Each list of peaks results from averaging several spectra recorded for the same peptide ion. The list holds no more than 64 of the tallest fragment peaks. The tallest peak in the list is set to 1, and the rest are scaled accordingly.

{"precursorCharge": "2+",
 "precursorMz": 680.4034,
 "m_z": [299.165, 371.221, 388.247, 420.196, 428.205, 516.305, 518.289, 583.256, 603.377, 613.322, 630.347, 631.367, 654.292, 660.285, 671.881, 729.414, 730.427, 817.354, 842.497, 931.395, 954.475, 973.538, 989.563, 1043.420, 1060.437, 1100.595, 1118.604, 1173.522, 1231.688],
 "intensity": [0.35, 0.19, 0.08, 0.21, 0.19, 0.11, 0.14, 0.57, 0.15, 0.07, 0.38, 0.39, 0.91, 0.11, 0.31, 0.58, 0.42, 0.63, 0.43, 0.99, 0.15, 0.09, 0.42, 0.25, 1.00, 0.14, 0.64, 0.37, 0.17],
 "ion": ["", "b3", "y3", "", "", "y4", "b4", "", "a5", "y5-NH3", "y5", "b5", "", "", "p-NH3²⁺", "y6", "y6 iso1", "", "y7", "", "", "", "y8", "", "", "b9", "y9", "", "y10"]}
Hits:
1. KIEFIVNQQIK (99%)
Chemical formula: C63H106N16O17; Share of listed intensity explained: 44%; Backbone bonds with an ion: 9 of 10; Stretches of unproven order: I10-K11

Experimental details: Species sampled: Zea mays. How were the ions fragmented? By CID.